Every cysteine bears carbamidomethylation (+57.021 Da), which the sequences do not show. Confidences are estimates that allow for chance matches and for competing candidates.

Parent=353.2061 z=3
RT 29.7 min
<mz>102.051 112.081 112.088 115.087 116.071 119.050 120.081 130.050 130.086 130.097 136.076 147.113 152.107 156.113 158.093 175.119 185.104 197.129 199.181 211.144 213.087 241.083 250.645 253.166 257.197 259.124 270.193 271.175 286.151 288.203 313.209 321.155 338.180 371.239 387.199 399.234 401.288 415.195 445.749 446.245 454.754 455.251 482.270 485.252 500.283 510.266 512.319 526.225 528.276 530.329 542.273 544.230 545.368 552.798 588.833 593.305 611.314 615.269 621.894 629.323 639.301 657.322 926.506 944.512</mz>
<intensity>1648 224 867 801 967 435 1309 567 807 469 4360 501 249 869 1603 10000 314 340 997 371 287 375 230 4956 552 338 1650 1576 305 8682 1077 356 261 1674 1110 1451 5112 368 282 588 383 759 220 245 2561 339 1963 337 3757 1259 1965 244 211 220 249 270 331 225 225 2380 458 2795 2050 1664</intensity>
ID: LREEELLR (moderate, 65%); LREEELIR (very weak, 30%)
The sequence fits with Ile and with Leu.
Ions assigned under the best match:
112.088: imm R-NH3
158.093: y1-NH3
175.119: y1
253.166: b2-NH3
270.193: b2
271.175: y2-NH3
286.151: int(RE)
288.203: y2
371.239: a3
399.234: b3
401.288: y3
415.195: int(REE)
500.283: a4
510.266: b4-H2O
512.319: y4-H2O
528.276: b4
530.329: y4
629.323: a5
657.322: b5
926.506: y7-H2O
944.512: y7

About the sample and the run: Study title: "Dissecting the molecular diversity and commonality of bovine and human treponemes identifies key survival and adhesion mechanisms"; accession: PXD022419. Sample details: organism: Treponema pedis; material: cell pellet. Protein cleavage by trypsin. The experiment used Q Exactive as its mass spectrometer.